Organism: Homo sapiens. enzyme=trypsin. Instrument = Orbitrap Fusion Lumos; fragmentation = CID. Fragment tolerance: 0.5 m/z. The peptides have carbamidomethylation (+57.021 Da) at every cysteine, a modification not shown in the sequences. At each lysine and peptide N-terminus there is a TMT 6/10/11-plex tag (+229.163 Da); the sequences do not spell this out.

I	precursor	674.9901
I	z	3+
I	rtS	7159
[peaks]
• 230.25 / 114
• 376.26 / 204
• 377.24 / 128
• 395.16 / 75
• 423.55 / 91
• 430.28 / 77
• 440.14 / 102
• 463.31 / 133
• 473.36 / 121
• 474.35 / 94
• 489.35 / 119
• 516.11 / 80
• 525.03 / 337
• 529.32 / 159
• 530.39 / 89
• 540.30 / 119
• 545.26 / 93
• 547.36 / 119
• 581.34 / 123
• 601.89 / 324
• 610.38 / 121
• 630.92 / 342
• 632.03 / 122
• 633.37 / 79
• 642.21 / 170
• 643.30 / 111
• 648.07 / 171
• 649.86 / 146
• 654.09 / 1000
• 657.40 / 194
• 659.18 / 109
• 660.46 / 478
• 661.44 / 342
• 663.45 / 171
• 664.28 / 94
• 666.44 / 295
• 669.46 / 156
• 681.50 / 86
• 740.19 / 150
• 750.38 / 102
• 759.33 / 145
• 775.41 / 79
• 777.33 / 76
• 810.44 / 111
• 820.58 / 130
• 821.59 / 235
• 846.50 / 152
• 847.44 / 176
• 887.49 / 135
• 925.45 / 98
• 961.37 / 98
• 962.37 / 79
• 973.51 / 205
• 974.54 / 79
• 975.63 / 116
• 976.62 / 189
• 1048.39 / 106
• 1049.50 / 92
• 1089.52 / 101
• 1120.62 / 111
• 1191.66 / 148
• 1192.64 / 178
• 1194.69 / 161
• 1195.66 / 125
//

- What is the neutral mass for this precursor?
  The expression (m/z − 1.00728) × 3 evaluates to 2021.948 Da.

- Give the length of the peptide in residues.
  It contains 15 residues.

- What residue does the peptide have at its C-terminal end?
  The residue is arginine (R).

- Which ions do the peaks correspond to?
  660.46 b4
525.03 y9 2+
642.21 y5
529.32 b3-H2O
846.50 b5
547.36 b3
975.63 b6
1048.39 y9
440.14 y3
961.37 y8
395.16 y6 2+

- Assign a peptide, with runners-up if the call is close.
  VFALWESGDM(ox)SDQHR
Confidence: 99%
Other contenders: none

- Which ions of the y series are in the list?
  y3, y5, y6, y8 and y9.

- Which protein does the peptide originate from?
  DNA-directed RNA polymerase III subunit RPC5 (POLR3E, Q9NVU0), residues 636 to 650.

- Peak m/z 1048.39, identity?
  The peak at m/z 1048.39 comes from y9, that is, the last 9 residues (SGDMSDQHR), charge 1+.